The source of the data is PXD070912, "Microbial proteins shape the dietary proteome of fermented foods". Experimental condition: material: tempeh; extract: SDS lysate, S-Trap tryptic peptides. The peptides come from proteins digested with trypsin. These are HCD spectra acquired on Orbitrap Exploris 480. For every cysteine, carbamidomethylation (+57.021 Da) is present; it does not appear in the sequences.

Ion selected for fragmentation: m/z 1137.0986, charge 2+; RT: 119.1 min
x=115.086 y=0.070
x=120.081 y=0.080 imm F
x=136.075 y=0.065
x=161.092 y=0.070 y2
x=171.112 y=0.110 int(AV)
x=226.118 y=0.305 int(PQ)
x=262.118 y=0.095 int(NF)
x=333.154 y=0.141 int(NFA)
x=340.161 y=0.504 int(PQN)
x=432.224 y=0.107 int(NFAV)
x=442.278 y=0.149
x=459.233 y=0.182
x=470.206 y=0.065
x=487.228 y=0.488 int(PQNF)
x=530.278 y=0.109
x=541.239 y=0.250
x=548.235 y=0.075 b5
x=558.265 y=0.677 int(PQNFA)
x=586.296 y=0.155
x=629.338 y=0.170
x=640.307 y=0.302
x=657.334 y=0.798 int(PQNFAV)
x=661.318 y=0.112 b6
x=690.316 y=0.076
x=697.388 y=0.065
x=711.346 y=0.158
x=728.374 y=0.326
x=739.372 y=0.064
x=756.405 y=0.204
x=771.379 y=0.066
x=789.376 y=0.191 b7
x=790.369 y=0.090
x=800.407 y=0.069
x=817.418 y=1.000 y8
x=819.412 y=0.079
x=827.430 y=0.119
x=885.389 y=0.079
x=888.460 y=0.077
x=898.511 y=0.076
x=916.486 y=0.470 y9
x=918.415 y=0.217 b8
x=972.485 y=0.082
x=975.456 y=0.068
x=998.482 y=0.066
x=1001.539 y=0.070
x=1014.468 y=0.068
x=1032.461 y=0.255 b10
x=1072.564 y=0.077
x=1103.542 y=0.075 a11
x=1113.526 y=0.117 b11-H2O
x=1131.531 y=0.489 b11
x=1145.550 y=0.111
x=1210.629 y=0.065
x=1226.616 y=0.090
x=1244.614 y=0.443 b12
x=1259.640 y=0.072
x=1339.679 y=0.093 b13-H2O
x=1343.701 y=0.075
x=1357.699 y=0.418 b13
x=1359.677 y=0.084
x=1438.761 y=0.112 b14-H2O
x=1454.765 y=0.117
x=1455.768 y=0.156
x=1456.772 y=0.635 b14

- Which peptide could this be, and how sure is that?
  VFDGELQEGGVLIVPQNFAVAA - 99%

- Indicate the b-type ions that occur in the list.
  b5, b6, b7, b8, b10, b11, b12, b13 and b14.

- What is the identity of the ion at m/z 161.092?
  mz=161.092; ion=y2; description=the last 2 residues (AA), charge 1+

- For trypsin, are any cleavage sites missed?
  No missed cleavages.

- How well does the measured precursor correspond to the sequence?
  Computed m/z 1137.0943, giving +3.8 ppm error.